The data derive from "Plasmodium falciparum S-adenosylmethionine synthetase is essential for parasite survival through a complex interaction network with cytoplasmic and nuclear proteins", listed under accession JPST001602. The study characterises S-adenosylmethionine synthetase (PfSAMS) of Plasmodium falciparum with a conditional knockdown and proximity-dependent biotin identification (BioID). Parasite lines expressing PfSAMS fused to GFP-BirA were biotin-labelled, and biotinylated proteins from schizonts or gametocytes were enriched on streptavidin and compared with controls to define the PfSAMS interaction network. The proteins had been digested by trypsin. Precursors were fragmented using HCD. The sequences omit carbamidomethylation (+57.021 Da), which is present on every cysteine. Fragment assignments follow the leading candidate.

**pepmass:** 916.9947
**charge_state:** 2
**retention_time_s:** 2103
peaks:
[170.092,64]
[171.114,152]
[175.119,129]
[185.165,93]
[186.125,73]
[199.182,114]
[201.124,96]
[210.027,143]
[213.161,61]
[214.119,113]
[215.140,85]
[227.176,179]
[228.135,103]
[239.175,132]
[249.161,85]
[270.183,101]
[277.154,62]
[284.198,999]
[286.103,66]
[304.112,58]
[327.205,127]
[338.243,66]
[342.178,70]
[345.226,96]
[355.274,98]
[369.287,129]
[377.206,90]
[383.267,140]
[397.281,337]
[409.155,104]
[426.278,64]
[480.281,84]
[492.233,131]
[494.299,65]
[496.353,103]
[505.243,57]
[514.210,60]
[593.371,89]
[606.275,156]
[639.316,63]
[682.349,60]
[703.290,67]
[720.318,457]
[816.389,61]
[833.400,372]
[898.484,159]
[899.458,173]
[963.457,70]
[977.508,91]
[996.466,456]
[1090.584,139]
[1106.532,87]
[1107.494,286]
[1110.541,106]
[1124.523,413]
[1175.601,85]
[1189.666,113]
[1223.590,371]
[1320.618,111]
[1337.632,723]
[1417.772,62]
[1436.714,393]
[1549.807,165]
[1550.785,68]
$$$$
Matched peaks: {"377.206": "y3", "492.233": "y4", "606.275": "y5", "720.318": "y6", "833.400": "y7", "996.466": "y8", "1124.523": "y9", "1223.590": "y10", "1337.632": "y11", "1436.714": "y12", "1549.807": "y13", "171.114": "b2", "284.198": "b3", "397.281": "b4", "496.353": "b5", "703.290": "y6-NH3", "816.389": "y7-NH3", "1106.532": "y9-H2O", "1107.494": "y9-NH3", "1320.618": "y11-NH3", "593.371": "b6-NH3", "369.287": "a4", "185.165": "int. LV-CO", "186.125": "int. VN-CO", "199.182": "int. LI-CO", "213.161": "int. LV", "214.119": "int. VN", "227.176": "int. LI", "228.135": "int. VQ", "249.161": "int. YI-CO", "277.154": "int. YI", "327.205": "int. LVN", "342.178": "int. NVQ", "505.243": "int. NVQY"}
Hits: {"GLILVNVQYINNDTEK": "99%"}
Formula: C81H133N21O27
Theoretical neutral mass: 1831.9680 Da
Error: +3.7 ppm
Share of listed intensity explained: 72%
Backbone bonds with an ion: 12 of 15
Measured neutral mass: 1831.975 Da